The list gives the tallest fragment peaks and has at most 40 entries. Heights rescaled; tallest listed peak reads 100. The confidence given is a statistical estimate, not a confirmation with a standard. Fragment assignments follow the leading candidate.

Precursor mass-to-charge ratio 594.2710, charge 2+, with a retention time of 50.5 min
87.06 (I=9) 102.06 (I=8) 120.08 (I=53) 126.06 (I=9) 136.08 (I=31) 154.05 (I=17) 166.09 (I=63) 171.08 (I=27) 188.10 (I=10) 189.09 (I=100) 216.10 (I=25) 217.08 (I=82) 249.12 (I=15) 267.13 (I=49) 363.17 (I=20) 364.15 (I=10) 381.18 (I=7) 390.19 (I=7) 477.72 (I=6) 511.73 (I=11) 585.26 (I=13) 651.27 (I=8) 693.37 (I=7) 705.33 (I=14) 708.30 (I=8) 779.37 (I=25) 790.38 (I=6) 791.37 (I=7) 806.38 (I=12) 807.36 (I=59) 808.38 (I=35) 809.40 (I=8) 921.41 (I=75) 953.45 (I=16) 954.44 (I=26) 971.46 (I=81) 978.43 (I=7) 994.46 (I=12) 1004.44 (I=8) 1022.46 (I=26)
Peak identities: 189.09 -> a2, 217.08 -> b2, 971.46 -> y8, 921.41 -> b8, 166.09 -> y1, 807.36 -> b7, 120.08 -> immonium F, 267.13 -> y2, 136.08 -> immonium Y, 954.44 -> y8-17, 1022.46 -> b9, 779.37 -> a7, 216.10 -> int. NT, 363.17 -> y3-18, 953.45 -> y8-18, 249.12 -> y2-18, 585.26 -> prec-18^2, 994.46 -> a9, 511.73 -> b9^2, 188.10 -> int. NT-28, 364.15 -> y3-17, 87.06 -> immonium N, 708.30 -> b6, 102.06 -> immonium E, 1004.44 -> b9-18, 651.27 -> b5, 693.37 -> y6, 381.18 -> y3, 791.37 -> y7-17, 477.72 -> y8-17^2
Assignment: SEYDRGVNTF
Confidence in the match: confident, 99%
Modifications: none
Molecular formula: C51H74N14O19
Bond coverage: 7 of 9
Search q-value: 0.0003
From protein: Proteasome subunit alpha type-5 (PSMA5, P28066)
Position in protein: 6-15
Neutral mass: 1186.527 Da
Stretches of unproven order: S1-E2, Y3-D4

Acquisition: The specimen is from Homo sapiens. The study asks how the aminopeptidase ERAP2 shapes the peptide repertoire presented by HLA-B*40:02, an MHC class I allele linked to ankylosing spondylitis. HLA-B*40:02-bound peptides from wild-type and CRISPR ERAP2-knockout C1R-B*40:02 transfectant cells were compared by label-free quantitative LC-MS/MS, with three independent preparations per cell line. No protease step here; the peptides were measured undigested. Data were collected with HCD fragmentation on Q Exactive.